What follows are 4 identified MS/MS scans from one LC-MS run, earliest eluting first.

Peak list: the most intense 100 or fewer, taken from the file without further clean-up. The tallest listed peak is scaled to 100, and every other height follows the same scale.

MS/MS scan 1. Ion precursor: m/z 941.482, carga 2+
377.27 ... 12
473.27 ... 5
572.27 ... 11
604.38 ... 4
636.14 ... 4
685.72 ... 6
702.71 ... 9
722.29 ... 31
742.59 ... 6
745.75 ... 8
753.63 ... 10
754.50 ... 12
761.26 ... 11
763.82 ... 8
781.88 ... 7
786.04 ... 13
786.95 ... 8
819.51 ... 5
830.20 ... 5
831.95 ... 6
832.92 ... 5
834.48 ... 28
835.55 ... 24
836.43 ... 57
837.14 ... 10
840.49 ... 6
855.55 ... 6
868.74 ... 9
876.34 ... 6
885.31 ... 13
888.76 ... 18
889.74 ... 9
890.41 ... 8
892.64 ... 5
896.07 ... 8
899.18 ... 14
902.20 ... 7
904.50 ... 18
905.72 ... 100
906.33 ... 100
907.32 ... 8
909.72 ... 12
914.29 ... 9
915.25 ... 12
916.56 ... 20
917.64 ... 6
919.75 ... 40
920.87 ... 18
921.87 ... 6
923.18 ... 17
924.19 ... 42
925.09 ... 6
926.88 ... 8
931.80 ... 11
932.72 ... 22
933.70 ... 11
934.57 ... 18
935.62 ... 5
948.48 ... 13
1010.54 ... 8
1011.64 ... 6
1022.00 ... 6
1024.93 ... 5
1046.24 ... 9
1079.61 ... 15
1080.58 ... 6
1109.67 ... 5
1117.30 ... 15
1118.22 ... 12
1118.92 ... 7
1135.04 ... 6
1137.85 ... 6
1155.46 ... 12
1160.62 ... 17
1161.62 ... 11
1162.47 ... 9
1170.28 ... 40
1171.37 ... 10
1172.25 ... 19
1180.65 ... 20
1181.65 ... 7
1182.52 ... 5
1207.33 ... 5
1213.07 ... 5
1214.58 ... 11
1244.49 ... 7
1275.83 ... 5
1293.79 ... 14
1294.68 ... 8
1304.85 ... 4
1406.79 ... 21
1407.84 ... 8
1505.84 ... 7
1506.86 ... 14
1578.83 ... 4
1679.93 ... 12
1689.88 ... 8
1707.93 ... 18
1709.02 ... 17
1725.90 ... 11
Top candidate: GYRVILTMPETMSVER [99%]
Elemental formula: C81H136N22O25S2 | Matched intensity: 27% | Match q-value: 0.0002
Labelled peaks: 722.29: y6, 834.48: y7-NH3, 932.72: precursor-H2O++, 1406.79: y12, 1180.65: y10, 916.56: b8-H2O, 934.57: b8, 1707.93: b15, 1160.62: b10, 1709.02: b15 13C, 1079.61: y9, 1293.79: y11, 948.48: y8, 377.27: b3, 1679.93: a15, 1161.62: b10 13C, 753.63: y13++, 1689.88: b15-H2O, 1294.68: y11 13C, 1407.84: y12 13C, 1505.84: y13, 1181.65: y10 13C, 1080.58: y9 13C, 473.27: y4-NH3, 935.62: b8 13C, 1275.83: y11-H2O, 604.38: y5-NH3, 1578.83: b14

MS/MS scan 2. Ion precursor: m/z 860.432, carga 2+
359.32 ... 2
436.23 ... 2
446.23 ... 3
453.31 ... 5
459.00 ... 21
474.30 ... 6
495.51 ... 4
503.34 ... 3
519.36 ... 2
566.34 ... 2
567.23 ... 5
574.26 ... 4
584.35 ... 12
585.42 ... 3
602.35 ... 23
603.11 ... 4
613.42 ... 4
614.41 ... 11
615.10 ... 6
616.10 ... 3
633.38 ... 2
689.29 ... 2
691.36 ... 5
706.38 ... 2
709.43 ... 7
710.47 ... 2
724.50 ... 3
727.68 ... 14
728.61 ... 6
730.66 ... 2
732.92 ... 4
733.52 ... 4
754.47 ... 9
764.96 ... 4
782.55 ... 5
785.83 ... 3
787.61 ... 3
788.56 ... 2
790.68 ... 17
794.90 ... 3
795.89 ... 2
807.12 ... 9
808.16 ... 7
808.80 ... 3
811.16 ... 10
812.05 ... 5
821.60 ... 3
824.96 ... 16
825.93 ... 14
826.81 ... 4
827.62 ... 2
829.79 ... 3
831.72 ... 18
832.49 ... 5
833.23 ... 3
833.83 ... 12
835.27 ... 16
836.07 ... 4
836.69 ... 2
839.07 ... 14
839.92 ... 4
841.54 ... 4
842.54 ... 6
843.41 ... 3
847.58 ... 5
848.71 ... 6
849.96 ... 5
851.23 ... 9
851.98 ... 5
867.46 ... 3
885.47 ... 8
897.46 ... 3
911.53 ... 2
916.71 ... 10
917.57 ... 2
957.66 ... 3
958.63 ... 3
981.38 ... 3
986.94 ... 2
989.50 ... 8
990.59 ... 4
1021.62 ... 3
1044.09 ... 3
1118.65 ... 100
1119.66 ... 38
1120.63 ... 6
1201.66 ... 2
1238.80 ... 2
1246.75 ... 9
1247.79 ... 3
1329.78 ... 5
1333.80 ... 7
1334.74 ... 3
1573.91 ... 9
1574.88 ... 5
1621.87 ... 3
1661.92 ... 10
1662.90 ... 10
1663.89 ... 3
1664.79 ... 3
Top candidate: GVVMSQPSVNMAQMIK [99%]
Elemental formula: C72H126N20O22S3 | Matched intensity: 39% | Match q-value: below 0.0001
Labelled peaks: 1118.65: y10, 1119.66: y10 13C, 602.35: b6, 584.35: b6-H2O, 1662.90: y15, 1246.75: y11, 1573.91: b15, 851.23: precursor-H2O++, 885.47: b9, 1333.80: y12, 474.30: b5, 1329.78: b13, 1574.88: b15 13C, 732.92: y13++, 574.26: a6, 1663.89: y15 13C, 446.23: a5, 1334.74: y12 13C, 1247.79: y11 13C, 1021.62: y9, 867.46: b9-H2O, 1201.66: b12, 359.32: a4, 519.36: y4

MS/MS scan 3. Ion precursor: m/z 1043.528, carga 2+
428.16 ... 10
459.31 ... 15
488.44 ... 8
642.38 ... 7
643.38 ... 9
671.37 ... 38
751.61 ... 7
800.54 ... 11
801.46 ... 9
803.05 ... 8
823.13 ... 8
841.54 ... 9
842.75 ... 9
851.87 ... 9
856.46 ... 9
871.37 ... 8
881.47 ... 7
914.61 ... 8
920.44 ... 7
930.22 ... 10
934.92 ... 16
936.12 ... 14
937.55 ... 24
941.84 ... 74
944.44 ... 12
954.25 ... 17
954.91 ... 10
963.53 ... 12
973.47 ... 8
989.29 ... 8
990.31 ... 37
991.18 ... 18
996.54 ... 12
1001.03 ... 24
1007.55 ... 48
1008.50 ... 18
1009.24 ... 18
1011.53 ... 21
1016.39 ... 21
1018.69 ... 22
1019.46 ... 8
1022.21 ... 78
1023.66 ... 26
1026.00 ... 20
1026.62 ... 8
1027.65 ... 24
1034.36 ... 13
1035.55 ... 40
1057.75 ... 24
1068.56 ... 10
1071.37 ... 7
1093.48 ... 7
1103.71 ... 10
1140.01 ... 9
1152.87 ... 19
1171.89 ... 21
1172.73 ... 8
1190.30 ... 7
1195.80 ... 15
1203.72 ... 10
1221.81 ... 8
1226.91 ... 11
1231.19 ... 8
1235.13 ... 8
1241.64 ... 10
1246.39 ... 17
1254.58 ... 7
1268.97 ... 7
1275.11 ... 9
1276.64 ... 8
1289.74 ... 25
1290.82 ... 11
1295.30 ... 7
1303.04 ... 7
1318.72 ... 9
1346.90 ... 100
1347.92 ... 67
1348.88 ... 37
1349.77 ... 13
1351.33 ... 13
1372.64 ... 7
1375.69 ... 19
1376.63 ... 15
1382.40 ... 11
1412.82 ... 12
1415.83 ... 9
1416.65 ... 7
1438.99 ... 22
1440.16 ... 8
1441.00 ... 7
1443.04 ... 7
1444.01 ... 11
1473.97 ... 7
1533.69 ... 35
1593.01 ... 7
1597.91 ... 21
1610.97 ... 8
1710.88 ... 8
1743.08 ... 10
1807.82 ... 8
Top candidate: VLLVQGTGFNWAEPDHFR [90%]
Elemental formula: C97H140N26O26 | Matched intensity: 15% | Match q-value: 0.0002
Labelled peaks: 671.37: y5, 1533.69: y13, 937.55: y16++, 1057.75: y8, 1011.53: b10-H2O, 1375.69: y11, 1376.63: y11 13C, 459.31: y3, 800.54: y6, 1318.72: y10, 1415.83: b13, 871.37: y7, 1610.97: b15-NH3, 751.61: b8-NH3, 1416.65: b13 13C

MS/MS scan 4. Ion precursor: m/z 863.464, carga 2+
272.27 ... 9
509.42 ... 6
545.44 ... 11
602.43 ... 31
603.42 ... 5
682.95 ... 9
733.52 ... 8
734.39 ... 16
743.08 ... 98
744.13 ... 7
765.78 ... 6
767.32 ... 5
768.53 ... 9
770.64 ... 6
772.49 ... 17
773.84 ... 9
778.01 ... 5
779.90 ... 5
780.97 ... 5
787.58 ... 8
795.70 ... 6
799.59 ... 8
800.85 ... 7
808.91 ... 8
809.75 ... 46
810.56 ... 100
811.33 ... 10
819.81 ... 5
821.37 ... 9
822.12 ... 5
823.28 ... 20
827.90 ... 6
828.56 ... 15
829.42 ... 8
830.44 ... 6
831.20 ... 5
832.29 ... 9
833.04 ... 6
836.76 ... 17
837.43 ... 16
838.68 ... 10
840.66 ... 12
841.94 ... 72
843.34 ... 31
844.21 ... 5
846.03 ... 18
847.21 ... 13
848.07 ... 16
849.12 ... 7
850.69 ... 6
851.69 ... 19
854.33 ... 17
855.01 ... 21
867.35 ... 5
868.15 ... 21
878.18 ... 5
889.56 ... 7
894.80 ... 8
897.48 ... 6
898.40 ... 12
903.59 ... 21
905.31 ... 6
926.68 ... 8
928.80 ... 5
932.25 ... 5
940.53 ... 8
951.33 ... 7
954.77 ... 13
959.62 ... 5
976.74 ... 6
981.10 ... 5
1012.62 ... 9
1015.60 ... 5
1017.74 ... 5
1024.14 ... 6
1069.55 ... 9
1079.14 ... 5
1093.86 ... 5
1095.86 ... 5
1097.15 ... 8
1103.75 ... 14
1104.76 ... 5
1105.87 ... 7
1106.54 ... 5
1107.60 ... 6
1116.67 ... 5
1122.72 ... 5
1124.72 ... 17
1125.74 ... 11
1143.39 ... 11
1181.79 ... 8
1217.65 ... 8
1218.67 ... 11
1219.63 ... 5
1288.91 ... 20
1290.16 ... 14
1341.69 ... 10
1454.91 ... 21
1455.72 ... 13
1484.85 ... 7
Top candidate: AGIPVANSLMGLGC[Carbamidomethyl]IPR [99%]
Elemental formula: C74H128N22O21S2 | Matched intensity: 29% | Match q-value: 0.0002
Labelled peaks: 743.08: y14++, 602.43: y5, 903.59: y8, 1454.91: b15, 1288.91: y12, 1124.72: b12, 772.49: y7, 1103.75: y10, 1455.72: b15 13C, 954.77: b10, 1125.74: b12 13C, 545.44: y4, 1341.69: b14, 272.27: y2, 1181.79: b13, 1217.65: y11, 799.59: y15++, 1484.85: y14, 1107.60: b12-NH3, 509.42: b6, 1104.76: y10 13C, 603.42: y5 13C

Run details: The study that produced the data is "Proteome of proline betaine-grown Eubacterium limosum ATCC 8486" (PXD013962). The sample originates from Eubacterium limosum. The proteins were cleaved with trypsin. Instrument | Orbitrap Fusion. MS2 resolution: low (0.5 m/z tolerance).